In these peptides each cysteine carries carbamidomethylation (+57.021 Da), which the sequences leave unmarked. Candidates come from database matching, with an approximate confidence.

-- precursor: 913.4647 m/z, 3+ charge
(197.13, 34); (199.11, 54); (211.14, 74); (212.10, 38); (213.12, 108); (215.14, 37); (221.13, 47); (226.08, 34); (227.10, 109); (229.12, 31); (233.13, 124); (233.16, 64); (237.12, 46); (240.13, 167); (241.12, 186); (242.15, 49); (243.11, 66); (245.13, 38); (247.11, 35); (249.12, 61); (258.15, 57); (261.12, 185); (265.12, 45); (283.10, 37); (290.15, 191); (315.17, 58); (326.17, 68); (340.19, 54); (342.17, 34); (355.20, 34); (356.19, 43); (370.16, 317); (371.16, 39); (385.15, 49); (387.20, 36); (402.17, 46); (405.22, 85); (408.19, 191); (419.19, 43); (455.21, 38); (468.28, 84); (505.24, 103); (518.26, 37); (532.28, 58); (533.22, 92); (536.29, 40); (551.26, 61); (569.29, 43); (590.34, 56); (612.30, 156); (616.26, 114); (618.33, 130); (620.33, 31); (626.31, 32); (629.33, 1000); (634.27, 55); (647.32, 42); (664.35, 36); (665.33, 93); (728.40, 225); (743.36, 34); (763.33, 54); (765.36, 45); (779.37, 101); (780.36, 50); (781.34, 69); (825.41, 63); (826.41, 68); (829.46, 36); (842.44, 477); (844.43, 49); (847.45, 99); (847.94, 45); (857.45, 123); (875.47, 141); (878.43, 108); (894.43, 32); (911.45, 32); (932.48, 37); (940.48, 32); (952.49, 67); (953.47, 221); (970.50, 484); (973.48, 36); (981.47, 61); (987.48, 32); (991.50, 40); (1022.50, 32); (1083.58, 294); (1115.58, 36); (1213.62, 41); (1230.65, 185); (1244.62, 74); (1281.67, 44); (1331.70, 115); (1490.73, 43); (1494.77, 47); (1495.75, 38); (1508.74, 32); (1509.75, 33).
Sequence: EKPYFPIPE(+14.02)EYTFIQNVPLEDR
P(correct): 75%
Other possibilities: EKPYFPIPEE(+14.02)YTFIQNVPLEDR, probability 15%
Positional isomers that this scan does not fully resolve.
Taxon: Homo sapiens; Observed mass: 2737.372 Da
Peak identities under the best match:
ion	m/z
y2	290.15
y3	419.19
y4	532.28
y5	629.33
y5++	315.17
y6	728.40
y7	842.44
y8	970.50
y9	1083.58
y10	1230.65
y11	1331.70
y12	1494.77
b2	258.15
b3	355.20
b4	518.26
b5	665.33
b7	875.47
b9	1115.58
b10	1244.62
b12	1508.74
y5-NH3	612.30
y7-NH3	825.41
y8-H2O	952.49
y8-NH3	953.47
y10-NH3	1213.62
b2-H2O	240.13
b2-NH3	241.12
b5-H2O	647.32
b7-H2O	857.45
b12-H2O	1490.73
int VP	197.13
int PI	211.14
int TF-CO	221.13
int PY-CO	233.13
int YT-CO	237.12
int IQ	242.15
int QN	243.11
int FP	245.13
int YT-H2O	247.11
int TF	249.12
int PY	261.12
int YT	265.12
int PLE	340.19
int IQN	356.19
int PE(+14.02)E	370.16
int PYF	408.19
int KPYF	536.29
int PYFPI	618.33
int PE(+14.02)EYT	634.27
int PIPE(+14.02)EY	743.36
int PE(+14.02)EYTF	781.34
b12 M+1	1509.75

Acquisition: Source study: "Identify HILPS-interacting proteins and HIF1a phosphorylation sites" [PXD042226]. The analysed material came from Homo sapiens. Recorded for this sample: material: in vitro kinase reaction (recombinant GST-HIF1a); treatment: kinase: PLK1 T210D (active). Peptides were produced with trypsin as the protease. The instrument in this experiment was Q Exactive; ions were fragmented by HCD.